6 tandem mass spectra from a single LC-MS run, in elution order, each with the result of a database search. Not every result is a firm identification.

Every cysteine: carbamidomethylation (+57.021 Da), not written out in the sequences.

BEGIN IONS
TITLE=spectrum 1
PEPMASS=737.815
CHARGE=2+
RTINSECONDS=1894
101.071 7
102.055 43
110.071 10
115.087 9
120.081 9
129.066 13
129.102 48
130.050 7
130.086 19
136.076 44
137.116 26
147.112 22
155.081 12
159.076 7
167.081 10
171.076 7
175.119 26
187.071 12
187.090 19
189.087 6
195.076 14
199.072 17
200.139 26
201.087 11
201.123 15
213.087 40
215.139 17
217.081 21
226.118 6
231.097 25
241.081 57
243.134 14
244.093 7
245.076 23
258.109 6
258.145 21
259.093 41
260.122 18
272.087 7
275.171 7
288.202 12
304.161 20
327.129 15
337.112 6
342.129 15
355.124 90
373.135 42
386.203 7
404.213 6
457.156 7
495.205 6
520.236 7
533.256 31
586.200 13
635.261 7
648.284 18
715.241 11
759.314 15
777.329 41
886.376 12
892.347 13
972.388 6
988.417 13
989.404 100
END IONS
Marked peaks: y1 +K = 147.112 | y2 +Q = 275.171 | y3 +E = 404.213 | y4 +E = 533.256 | y5 +N[+0.9840] = 648.284 | y6 +E = 777.329 | y7 +D = 892.347 | y8 +P = 989.404 | y8 2+ = 495.205 | b2 +EE = 259.093 | b3 +N = 373.135 | y1-H2O = 129.102 | y1-NH3 = 130.086 | y2-NH3 = 258.145 | y3-H2O = 386.203 | y6-H2O = 759.314 | b2-H2O = 241.081 | b3-H2O = 355.124 | a1 = 102.055 | a2 = 231.097 | int. PD = 213.087 | int. DE-CO = 217.081 | int. EN = 244.093 | int. DE = 245.076 | int. EQ = 258.109 | int. PDE = 342.129 | int. PDEN[+0.9840] = 457.156 | int. PDEN[+0.9840]E = 586.200 | int. PDEN[+0.9840]EE = 715.241 | Q immonium = 101.071
Top hit: EENLPDEN[+0.9840]EEQK (confidence 99%)
Bond coverage: 10 of 11
Observed mass: 1473.615 Da

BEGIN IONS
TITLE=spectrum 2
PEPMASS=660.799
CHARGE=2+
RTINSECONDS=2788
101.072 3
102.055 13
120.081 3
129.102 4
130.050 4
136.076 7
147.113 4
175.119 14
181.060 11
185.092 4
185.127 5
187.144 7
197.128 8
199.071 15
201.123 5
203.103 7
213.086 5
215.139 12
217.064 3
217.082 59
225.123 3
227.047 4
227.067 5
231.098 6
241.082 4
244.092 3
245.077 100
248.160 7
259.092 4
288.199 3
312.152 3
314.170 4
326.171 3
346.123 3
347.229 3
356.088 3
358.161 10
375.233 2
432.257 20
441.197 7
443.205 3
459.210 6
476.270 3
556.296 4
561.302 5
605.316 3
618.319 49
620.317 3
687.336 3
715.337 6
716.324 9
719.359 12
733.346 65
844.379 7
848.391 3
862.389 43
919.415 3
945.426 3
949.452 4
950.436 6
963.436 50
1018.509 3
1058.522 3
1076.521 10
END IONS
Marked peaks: y1 +R = 175.119 | y2 +I = 288.199 | y3 +S = 375.233 | y4 +G = 432.257 | y5 +E = 561.302 | y6 +G = 618.319 | y7 +D = 733.346 | y8 +E = 862.389 | y9 +T = 963.436 | y10 +L = 1076.521 | b2 +DE = 245.077 | b3 +L = 358.161 | b4 +T = 459.210 | y7-H2O = 715.337 | y7-NH3 = 716.324 | y8-H2O = 844.379 | y9-H2O = 945.426 | b2-H2O = 227.067 | b4-H2O = 441.197 | a2 = 217.082 | int. LT-CO = 187.144 | int. LT-H2O = 197.128 | int. SI = 201.123 | int. TE-CO = 203.103 | int. TE-H2O = 213.086 | int. LT = 215.139 | int. TE = 231.098 | int. GEG = 244.092 | int. TED = 346.123 | E immonium = 102.055
Top hit: DELTEDGEGSIR (confidence 99%)
Bond coverage: 10 of 11
Observed mass: 1319.583 Da

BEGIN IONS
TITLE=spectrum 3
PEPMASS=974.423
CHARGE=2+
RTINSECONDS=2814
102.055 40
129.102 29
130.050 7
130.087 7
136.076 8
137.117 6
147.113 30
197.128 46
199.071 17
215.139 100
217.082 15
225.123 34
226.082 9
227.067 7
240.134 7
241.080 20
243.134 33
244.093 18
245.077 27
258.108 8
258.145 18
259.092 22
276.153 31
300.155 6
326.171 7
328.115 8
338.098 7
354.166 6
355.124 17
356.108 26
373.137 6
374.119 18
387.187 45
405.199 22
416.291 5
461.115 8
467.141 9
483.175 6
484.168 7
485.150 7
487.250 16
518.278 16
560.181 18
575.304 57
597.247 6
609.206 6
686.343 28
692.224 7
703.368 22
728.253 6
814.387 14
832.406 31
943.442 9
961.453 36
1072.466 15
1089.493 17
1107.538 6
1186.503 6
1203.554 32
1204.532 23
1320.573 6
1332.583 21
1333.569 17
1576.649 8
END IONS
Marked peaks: y1 +K = 147.113 | y2 +E = 276.153 | y3 +E = 405.199 | y4 +L = 518.278 | y5 +G = 575.304 | y6 +Q = 703.368 | y7 +E = 832.406 | y8 +E = 961.453 | y9 +Q = 1089.493 | y10 +N[+0.9840] = 1204.532 | y11 +E = 1333.569 | y13 +NE = 1576.649 | b2 +EL = 243.134 | y1-H2O = 129.102 | y1-NH3 = 130.087 | y2-H2O = 258.145 | y3-H2O = 387.187 | y6-NH3 = 686.343 | y7-H2O = 814.387 | y8-H2O = 943.442 | y9-NH3 = 1072.466 | y10-H2O = 1186.503 | b2-H2O = 225.123 | b3-H2O = 354.166 | b5-H2O = 597.247 | a1 = 102.055 | a2 = 215.139 | int. EN[+0.9840]-CO = 217.082 | int. EN-H2O = 226.082 | int. EN[+0.9840]-H2O = 227.067 | int. EE-H2O = 241.080 | int. EN = 244.093 | int. EN[+0.9840] = 245.077 | int. QE = 258.108 | int. EE = 259.092 | int. GLE = 300.155 | int. ENE-H2O = 355.124 | int. EEN[+0.9840]-H2O = 356.108 | int. ENE = 373.137 | int. EEN[+0.9840] = 374.119
Top hit: ELENEEN[+0.9840]QEEQGLEEK (confidence 65%); or ELEN[+0.9840]EENQEEQGLEEK (confidence 30%)
Too few site-determining ions to place the modification firmly.
Observed mass: 1946.831 Da

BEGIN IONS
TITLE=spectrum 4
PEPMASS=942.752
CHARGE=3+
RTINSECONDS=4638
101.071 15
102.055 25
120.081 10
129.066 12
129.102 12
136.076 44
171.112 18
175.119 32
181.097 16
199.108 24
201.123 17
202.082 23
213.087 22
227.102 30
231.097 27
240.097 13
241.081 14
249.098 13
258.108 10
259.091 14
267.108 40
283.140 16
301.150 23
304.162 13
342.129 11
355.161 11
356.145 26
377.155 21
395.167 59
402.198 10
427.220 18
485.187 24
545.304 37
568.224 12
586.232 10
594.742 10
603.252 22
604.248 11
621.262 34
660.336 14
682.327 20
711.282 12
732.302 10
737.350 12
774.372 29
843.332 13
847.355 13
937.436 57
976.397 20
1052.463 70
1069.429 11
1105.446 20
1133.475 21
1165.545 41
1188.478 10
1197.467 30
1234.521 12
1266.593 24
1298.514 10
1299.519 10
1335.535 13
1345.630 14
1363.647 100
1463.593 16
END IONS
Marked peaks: y1 +R = 175.119 | y2 +E = 304.162 | y4 +QI = 545.304 | y5 +D = 660.336 | y6 +N = 774.372 | y7 +Y = 937.436 | y8 +D = 1052.463 | y9 +L = 1165.545 | y10 +T = 1266.593 | y11 +P = 1363.647 | y11 2+ = 682.327 | b2 +EH = 267.108 | b3 +Q = 395.167 | b5 +PE = 621.262 | b7 +PE = 847.355 | b8 +E = 976.397 | b9 +E = 1105.446 | b11 +TE = 1335.535 | b12 +Q = 1463.593 | b12 2+ = 732.302 | y11-H2O = 1345.630 | y12-H2O 2+ = 737.350 | b2-H2O = 249.098 | b3-H2O = 377.155 | b5-H2O = 603.252 | b10-H2O = 1188.478 | b10-H2O 2+ = 594.742 | a1 = 102.055 | int. PT-CO = 171.112 | int. PT-H2O = 181.097 | int. PT = 199.108 | int. ET-H2O = 213.087 | int. PE = 227.102 | int. ET = 231.097 | int. EQ-H2O = 240.097 | int. EE-H2O = 241.081 | int. EQ = 258.108 | int. EE = 259.091 | int. QPE = 355.161 | int. EPE = 356.145 | int. PTLD = 427.220 | int. EPEE = 485.187 | int. PEEET = 586.232 | int. PEPEEE = 711.282 | Q immonium = 101.071 | Y immonium = 136.076
Top hit: EHQPEPEEETEQPTLDYNDQIER (confidence 99%)
Bond coverage: 17 of 22
Observed mass: 2825.234 Da

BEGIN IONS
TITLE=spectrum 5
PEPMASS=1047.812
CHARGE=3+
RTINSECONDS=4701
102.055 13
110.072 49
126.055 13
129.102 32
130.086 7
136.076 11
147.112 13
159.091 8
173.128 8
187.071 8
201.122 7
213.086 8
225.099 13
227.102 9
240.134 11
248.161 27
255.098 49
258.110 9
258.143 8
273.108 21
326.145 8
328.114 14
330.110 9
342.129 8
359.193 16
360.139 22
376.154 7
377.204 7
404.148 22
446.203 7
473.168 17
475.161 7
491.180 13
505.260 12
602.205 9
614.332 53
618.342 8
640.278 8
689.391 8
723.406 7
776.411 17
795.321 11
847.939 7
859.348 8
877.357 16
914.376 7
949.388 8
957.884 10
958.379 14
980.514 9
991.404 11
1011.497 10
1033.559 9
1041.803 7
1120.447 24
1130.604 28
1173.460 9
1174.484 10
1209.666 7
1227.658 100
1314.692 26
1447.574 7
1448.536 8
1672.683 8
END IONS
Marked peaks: y1 +K = 147.112 | y2 +T = 248.161 | y3 +E = 377.204 | y4 +Q = 505.260 | y5 +L = 618.342 | y6 +A = 689.391 | y7 +S = 776.411 | y10 +GTV = 1033.559 | y11 +P = 1130.604 | y12 +P = 1227.658 | y12 2+ = 614.332 | y13 +S = 1314.692 | y17 2+ = 847.939 | y20 2+ +PDD = 1011.497 | b2 +[+42.0106]-TE = 273.108 | b3 +M = 404.148 | b4 +S = 491.180 | b7 +EKE = 877.357 | b8 +N = 991.404 | b9 +E = 1120.447 | b14 2+ = 795.321 | b16 2+ +TH = 914.376 | b17 2+ +S = 957.884 | y1-H2O = 129.102 | y1-NH3 = 130.086 | y3-H2O = 359.193 | b2-H2O = 255.098 | b4-H2O = 473.168 | b5-H2O = 602.205 | b7-H2O = 859.348 | b15-H2O = 1672.683 | a3 = 376.154 | prec-H2O 3+ = 1041.803 | int. TV-CO = 173.128 | int. DA = 187.071 | int. TV = 201.122 | int. PD = 213.086 | int. HS = 225.099 | int. EP = 227.102 | int. EK-H2O = 240.134 | int. QE = 258.110 | int. EK = 258.143 | int. THS = 326.145 | int. PDD = 328.114 | int. EPD = 342.129 | E immonium = 102.055 | H immonium = 110.072 | b17 2+ 13C = 958.379
Top hit: [+42.0106]-TEMSEKENEPDDAATHSPPGTVSALQETK (confidence 99%)
Bond coverage: 19 of 28
Observed mass: 3140.414 Da

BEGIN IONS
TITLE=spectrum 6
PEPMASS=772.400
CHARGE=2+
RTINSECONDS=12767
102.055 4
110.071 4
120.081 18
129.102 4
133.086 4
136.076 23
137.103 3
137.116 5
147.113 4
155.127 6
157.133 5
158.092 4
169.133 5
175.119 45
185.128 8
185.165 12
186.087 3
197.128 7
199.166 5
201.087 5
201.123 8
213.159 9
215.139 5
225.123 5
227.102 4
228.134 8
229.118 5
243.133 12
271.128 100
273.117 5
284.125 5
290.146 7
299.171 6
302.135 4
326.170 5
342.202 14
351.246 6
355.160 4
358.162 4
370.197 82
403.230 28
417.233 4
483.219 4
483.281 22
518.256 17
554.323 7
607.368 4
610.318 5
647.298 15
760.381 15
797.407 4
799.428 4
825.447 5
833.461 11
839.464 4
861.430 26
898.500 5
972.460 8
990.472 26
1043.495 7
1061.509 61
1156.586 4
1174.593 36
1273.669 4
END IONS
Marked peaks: y1 +R = 175.119 | y2 +D = 290.146 | y3 +L = 403.230 | y4 +D = 518.256 | y5 +E = 647.298 | y6 +L = 760.381 | y7 +T = 861.430 | y8 +E = 990.472 | y9 +A = 1061.509 | y10 +I = 1174.593 | y11 +V = 1273.669 | b2 +[+42.0106]-DI = 271.128 | b3 +V = 370.197 | b4 +I = 483.281 | b5 +A = 554.323 | y1-NH3 = 158.092 | y2-NH3 = 273.117 | y8-H2O = 972.460 | y9-H2O = 1043.495 | y10-H2O = 1156.586 | a2 = 243.133 | a3 = 342.202 | int. IA-CO = 157.133 | int. IA = 185.128 | int. IV-CO = 185.165 | int. TL-H2O = 197.128 | int. AE = 201.087 | int. DL-CO = 201.123 | int. IV = 213.159 | int. TL = 215.139 | int. DL = 229.118 | int. AET-H2O = 284.125 | int. AET = 302.135 | int. LED = 358.162 | E immonium = 102.055
Top hit: [+42.0106]-DIVIAETLEDLDR (confidence 99%)
Bond coverage: 11 of 12
Observed mass: 1542.785 Da

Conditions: Derived from Homo sapiens. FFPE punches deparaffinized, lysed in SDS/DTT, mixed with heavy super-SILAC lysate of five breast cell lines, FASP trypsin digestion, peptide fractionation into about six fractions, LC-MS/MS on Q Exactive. Experimental condition: material: breast tumour tissue (FFPE) spiked with super-SILAC mix. Digestion of the proteins employed trypsin. Fragmentation used: HCD.